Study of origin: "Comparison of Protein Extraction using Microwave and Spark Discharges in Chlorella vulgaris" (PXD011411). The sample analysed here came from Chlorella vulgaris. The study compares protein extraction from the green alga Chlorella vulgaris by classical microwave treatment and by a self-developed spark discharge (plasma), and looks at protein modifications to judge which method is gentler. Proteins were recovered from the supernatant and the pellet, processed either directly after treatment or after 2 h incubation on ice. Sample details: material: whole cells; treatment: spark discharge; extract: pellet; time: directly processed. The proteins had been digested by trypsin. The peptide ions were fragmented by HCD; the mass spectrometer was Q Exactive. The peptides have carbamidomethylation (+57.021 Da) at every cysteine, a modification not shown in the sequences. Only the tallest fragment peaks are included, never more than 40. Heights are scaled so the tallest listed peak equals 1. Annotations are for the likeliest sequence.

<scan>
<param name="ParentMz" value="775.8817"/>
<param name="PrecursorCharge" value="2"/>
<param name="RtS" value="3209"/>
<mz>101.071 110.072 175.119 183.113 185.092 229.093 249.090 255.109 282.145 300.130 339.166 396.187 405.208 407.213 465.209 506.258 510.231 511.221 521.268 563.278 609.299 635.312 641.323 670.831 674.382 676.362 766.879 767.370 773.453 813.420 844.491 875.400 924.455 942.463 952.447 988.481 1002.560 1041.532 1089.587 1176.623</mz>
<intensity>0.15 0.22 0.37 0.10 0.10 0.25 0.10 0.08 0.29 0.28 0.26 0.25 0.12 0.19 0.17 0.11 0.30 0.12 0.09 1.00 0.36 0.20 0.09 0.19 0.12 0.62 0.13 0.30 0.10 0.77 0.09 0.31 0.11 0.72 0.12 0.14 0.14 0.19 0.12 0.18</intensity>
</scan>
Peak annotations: 101.071 imm. Q; 110.072 imm. H; 175.119 y1; 183.113 a2; 229.093 int. GGN; 282.145 b3; 300.130 int. AGGN; 339.166 b4; 396.187 b5; 405.208 y3; 407.213 y7++; 506.258 y4; 510.231 b6; 521.268 y9++; 563.278 y5; 609.299 b7; 635.312 y12++; 670.831 y13++; 676.362 y6; 766.879 parent-H2O++; 767.370 parent-NH3++; 813.420 y7; 875.400 b9; 924.455 y8-H2O; 942.463 y8; 988.481 b10; 1041.532 y9
Peptide: [Gln->pyro-Glu]-QVAGGNVEHLGTTER
Posterior probability: 99%
Calculated monoisotopic mass: 1549.7485 Da
Precursor mass error: +0.2 ppm
Matched intensity: 84%
From protein: Cold-regulated protein (Ccor2, G0YVW8)
Position in protein: 91-105
Measured neutral mass: 1549.749 Da
Residues whose order the peaks leave open: Q1-V2, T13-E14